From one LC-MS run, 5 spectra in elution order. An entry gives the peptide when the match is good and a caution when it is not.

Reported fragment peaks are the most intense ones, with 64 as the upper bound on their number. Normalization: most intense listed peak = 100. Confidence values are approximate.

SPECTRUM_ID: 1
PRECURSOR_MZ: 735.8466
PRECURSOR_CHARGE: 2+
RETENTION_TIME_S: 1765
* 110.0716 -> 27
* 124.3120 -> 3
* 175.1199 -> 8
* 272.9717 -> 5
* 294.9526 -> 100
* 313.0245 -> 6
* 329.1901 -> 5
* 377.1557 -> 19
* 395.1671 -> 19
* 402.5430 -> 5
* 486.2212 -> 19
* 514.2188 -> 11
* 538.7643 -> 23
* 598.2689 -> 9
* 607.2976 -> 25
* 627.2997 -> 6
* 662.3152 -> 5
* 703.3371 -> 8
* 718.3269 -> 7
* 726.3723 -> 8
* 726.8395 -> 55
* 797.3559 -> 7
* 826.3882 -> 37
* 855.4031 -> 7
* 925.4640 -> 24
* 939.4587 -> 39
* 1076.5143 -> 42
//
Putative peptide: Q(+0.98)QHHLVEYMER [75%] or QQ(+0.98)HHLVEYMER [20%]
Peak identities under the best match: 110.0716: immonium H, 175.1199: y1, 377.1557: b3-H2O, 395.1671: b3, 514.2188: b4-H2O, 538.7643: y8 2+, 598.2689: y4, 607.2976: y9 2+, 627.2997: b5-H2O, 662.3152: y10-H2O 2+, 726.3723: b6-H2O, 726.8395: precursor-H2O 2+, 826.3882: y6, 855.4031: b7-H2O, 939.4587: y7, 1076.5143: y8

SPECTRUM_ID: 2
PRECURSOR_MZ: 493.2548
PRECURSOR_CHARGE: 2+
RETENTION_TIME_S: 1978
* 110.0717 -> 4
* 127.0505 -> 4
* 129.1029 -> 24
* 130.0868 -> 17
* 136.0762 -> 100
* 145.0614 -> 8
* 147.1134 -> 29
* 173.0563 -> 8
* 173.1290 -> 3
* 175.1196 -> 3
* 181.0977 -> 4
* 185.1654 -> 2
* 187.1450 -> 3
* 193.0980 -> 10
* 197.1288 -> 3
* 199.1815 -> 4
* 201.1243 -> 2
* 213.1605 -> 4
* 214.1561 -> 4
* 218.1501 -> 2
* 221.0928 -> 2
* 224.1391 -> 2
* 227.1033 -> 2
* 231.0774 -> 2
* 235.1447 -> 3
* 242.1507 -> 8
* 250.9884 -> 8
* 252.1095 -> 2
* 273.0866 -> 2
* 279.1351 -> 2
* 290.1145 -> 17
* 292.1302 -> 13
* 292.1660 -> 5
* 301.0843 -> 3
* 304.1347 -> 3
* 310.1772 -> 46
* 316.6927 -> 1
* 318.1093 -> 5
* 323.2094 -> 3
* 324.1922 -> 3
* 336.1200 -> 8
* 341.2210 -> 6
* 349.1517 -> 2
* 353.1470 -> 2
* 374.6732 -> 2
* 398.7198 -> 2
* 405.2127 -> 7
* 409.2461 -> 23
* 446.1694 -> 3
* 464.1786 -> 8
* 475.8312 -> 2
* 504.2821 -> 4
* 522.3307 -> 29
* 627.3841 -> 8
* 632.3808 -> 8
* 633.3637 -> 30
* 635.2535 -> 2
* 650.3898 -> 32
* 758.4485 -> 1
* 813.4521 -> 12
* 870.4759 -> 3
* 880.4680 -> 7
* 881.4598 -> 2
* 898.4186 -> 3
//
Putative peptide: DGYQIVYK [99%]
Peak identities: 129.1029: y1-H2O, 130.0868: y1-NH3, 136.0762: immonium Y, 145.0614: a2, 147.1134: y1, 173.0563: b2, 185.1654: int(IV-CO), 193.0980: int(GY-CO), 213.1605: int(IV), 214.1561: int(QI-CO), 221.0928: int(GY), 242.1507: int(QI), 292.1302: int(YQ), 292.1660: y2-H2O, 310.1772: y2, 318.1093: b3-H2O, 336.1200: b3, 341.2210: int(QIV), 349.1517: int(GYQ), 398.7198: y6-NH3 2+, 405.2127: int(YQI), 409.2461: y3, 446.1694: b4-H2O, 464.1786: b4, 504.2821: int(YQIV), 522.3307: y4, 633.3637: y5-NH3, 650.3898: y5, 813.4521: y6, 870.4759: y7

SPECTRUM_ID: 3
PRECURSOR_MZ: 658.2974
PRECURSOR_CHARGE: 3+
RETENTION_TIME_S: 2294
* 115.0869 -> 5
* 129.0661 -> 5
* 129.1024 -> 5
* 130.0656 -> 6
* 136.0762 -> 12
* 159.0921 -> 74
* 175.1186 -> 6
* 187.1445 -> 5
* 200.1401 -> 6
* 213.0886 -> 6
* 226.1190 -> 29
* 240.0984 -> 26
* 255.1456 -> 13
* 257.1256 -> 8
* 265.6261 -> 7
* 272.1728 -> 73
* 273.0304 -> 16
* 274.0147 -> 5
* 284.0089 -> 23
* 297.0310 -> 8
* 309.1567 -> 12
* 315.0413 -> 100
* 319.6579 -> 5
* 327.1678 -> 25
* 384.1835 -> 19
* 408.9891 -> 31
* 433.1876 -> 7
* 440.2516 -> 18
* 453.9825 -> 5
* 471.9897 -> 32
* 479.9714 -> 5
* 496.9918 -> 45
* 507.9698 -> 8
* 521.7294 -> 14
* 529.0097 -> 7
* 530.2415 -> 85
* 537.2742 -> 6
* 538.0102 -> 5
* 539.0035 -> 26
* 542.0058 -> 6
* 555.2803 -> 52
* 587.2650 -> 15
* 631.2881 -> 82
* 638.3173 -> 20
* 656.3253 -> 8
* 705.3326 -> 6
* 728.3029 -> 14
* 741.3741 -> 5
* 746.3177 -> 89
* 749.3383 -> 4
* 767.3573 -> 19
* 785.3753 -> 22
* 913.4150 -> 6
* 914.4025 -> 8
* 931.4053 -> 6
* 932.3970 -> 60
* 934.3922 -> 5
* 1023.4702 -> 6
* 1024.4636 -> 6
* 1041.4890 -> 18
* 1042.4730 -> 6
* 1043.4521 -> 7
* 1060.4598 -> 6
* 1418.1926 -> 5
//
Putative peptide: PQTLDTEQQ(+0.98)WDTPC(+57.02)PR [50%] or PQTLDTEQQWDTPC(+57.02)PR(+0.98) [40%] or PQTLDTEQ(+0.98)QWDTPC(+57.02)PR [5%]
Peak identities under the best match: 159.0921: immonium W, 175.1186: y1, 226.1190: b2, 255.1456: y2-NH3, 272.1728: y2, 309.1567: b3-H2O, 327.1678: b3, 440.2516: b4, 521.7294: y8-H2O 2+, 537.2742: b5-H2O, 555.2803: b5, 638.3173: b6-H2O, 656.3253: b6, 728.3029: y6-NH3, 767.3573: b7-H2O, 785.3753: b7, 913.4150: b8, 931.4053: y7, 1024.4636: b9-H2O, 1042.4730: b9, 1060.4598: y8

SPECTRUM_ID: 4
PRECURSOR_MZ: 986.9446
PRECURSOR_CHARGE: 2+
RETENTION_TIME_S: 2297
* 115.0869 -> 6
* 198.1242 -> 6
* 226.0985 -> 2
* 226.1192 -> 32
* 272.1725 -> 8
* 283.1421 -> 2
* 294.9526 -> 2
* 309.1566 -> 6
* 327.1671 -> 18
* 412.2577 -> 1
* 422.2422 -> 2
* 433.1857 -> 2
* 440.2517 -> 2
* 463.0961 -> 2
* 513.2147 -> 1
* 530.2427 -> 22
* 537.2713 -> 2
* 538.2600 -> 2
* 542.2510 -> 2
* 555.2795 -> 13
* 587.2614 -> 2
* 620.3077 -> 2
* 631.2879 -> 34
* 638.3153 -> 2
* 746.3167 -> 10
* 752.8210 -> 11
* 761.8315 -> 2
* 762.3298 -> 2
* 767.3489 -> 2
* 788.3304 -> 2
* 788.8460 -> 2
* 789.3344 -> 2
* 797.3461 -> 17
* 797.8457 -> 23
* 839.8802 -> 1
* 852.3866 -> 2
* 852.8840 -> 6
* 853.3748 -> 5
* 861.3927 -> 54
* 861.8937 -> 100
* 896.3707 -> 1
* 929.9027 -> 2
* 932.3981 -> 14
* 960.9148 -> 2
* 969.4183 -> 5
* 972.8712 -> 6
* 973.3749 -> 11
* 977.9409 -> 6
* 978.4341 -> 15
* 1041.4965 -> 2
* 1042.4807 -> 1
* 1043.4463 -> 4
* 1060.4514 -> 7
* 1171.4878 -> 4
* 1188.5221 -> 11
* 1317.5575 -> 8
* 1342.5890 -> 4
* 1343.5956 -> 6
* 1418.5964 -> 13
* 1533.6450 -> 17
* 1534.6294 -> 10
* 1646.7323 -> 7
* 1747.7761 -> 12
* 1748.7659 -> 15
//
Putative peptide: PQTLDTEQQ(+0.98)WDTPC(+57.02)PR [98%]
Peak identities: 198.1242: a2, 226.1192: b2, 272.1725: y2, 309.1566: b3-H2O, 327.1671: b3, 412.2577: a4, 422.2422: b4-H2O, 440.2517: b4, 537.2713: b5-H2O, 538.2600: b5-NH3, 555.2795: b5, 638.3153: b6-H2O, 767.3489: b7-H2O, 929.9027: y15-NH3 2+, 977.9409: precursor-H2O 2+, 978.4341: precursor-NH3 2+, 1042.4807: b9, 1060.4514: y8, 1171.4878: y9-NH3, 1188.5221: y9, 1317.5575: y10, 1343.5956: b11, 1418.5964: y11, 1533.6450: y12, 1646.7323: y13, 1747.7761: y14, 1748.7659: y14 isotope

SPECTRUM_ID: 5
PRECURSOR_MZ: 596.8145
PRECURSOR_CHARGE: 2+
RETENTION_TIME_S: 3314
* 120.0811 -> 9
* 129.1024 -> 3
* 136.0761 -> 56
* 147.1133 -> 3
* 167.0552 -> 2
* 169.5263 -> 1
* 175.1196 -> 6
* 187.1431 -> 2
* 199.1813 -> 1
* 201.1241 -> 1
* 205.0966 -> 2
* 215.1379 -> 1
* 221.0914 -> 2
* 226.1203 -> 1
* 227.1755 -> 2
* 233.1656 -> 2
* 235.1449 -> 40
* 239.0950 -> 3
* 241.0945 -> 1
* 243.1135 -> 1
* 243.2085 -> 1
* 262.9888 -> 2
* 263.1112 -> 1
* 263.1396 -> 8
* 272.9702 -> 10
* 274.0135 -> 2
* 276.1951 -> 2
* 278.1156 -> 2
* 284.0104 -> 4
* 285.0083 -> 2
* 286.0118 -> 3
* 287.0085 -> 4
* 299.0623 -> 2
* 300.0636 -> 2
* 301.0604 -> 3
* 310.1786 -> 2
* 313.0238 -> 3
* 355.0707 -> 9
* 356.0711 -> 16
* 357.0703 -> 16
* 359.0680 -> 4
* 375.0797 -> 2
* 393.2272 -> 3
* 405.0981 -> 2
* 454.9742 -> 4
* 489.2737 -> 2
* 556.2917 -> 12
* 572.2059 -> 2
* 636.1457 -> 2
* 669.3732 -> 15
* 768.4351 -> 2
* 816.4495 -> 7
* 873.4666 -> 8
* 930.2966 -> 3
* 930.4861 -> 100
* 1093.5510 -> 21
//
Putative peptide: VYGGFLYFAR [99%]
Peak identities: 120.0811: immonium F, 136.0761: immonium Y, 175.1196: y1, 205.0966: int(GF), 221.0914: int(YG), 235.1449: a2, 263.1396: b2, 278.1156: int(YGG), 393.2272: y3, 556.2917: y4, 669.3732: y5, 816.4495: y6, 873.4666: y7, 930.4861: y8, 1093.5510: y9

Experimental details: Species: Homo sapiens. Fragmented using HCD.